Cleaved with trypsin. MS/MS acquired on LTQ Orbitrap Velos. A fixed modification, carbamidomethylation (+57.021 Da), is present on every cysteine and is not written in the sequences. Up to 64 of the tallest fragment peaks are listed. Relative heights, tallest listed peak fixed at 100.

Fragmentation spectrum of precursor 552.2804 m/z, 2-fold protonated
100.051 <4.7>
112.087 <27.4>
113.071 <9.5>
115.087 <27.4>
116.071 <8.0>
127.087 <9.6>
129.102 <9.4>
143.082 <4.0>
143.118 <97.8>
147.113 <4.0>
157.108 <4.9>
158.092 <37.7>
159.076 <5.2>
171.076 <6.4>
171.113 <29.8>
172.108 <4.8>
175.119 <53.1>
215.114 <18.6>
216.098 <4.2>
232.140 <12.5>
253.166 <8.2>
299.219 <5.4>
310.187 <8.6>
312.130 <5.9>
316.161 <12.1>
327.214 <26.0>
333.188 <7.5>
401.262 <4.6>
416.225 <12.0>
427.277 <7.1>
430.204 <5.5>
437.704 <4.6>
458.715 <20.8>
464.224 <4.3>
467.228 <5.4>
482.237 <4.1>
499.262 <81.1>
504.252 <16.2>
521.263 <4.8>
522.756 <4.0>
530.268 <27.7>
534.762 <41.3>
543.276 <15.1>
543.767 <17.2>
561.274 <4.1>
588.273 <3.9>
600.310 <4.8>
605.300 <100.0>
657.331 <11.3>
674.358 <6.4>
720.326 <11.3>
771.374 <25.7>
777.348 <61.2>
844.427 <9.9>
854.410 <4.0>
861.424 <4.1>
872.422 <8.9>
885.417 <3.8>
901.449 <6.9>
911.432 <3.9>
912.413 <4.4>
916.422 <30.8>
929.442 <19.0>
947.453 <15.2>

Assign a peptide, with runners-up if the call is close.
  GLRGDTGNTGR (99%)

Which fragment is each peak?
112.087 is immonium R-NH3; 143.118 is a(2); 157.108 is y(1)-H2O; 158.092 is y(1)-NH3; 159.076 is int TG; 171.113 is b(2); 175.119 is y(1); 215.114 is y(2)-NH3; 216.098 is int NT; 232.140 is y(2); 299.219 is a(3); 310.187 is b(3)-NH3; 316.161 is y(3)-NH3; 327.214 is b(3); 333.188 is y(3); 430.204 is y(4)-NH3; 458.715 is y(9)-NH3++; 467.228 is y(9)++; 482.237 is b(5)-NH3; 499.262 is b(5); 504.252 is y(5); 543.276 is prec-H2O++; 543.767 is prec-NH3++; 588.273 is y(6)-NH3; 600.310 is b(6); 605.300 is y(6); 657.331 is b(7); 720.326 is y(7); 771.374 is b(8); 777.348 is y(8); 844.427 is a(9); 854.410 is b(9)-H2O; 872.422 is b(9); 901.449 is a(10); 911.432 is b(10)-H2O; 912.413 is b(10)-NH3; 916.422 is y(9)-NH3; 929.442 is b(10)